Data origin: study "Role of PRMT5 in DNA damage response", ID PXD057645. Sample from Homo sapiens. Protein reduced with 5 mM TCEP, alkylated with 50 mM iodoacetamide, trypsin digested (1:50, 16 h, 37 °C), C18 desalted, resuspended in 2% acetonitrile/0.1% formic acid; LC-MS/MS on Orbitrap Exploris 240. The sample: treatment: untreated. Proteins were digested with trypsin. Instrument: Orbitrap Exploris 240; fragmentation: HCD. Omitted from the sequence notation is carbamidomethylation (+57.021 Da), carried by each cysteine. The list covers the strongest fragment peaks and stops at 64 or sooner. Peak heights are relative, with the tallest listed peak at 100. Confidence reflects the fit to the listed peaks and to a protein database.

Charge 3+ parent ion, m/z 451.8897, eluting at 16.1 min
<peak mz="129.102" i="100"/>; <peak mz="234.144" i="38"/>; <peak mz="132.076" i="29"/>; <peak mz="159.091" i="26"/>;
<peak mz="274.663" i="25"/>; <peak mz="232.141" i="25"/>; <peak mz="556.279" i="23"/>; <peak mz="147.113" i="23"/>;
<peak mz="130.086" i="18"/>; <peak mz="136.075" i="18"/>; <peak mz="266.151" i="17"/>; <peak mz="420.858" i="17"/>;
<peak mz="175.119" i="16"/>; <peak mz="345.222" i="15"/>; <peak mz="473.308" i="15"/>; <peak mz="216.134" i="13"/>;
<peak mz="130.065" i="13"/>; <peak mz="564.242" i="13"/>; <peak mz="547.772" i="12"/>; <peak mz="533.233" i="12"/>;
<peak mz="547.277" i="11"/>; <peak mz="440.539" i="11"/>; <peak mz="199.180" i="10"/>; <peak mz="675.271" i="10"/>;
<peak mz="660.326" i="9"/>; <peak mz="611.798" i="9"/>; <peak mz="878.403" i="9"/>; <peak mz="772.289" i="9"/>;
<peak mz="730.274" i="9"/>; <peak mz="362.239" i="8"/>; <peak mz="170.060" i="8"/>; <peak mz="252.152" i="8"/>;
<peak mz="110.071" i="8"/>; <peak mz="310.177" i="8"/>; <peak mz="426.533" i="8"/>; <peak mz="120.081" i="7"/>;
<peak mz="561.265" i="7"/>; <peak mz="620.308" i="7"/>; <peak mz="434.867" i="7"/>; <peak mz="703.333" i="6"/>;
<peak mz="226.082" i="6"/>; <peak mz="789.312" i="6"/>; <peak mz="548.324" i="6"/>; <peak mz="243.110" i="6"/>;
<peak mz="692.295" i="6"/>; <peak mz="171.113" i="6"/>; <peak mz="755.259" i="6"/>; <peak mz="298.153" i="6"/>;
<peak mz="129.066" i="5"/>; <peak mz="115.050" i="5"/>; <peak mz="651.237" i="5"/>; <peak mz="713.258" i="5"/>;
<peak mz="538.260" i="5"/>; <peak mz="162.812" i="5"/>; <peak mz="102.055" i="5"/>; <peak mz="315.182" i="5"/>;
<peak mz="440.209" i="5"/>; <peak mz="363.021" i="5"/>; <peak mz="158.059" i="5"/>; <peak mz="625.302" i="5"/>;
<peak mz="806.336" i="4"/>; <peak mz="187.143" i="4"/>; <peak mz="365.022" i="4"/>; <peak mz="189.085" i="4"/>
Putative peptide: NQYREDWKSK - 0.99
Modified residues: none | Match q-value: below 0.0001 | Protein's organism: Homo sapiens | Order not shown by the fragments: Y3-D6
Peaks accounted for: Imm-E 102.055 | y_1-18 129.102 | y_1-17 130.086 | Imm-Y 136.075 | y_1 147.113 | Imm-W 159.091 | y_2-18 216.134 | b_2-17 226.082 | y_2 234.144 | b_2 243.110 | y_4-17(2+) 266.151 | y_4(2+) 274.663 | y_3 362.239 | y_8-18(2+) 547.277 | y_8-17(2+) 547.772 | y_4 548.324 | y_8(2+) 556.279 | internal-YRED 564.242 | y_9-17(2+) 611.798 | y_9(2+) 620.308 | b_6-17 789.312 | b_6 806.336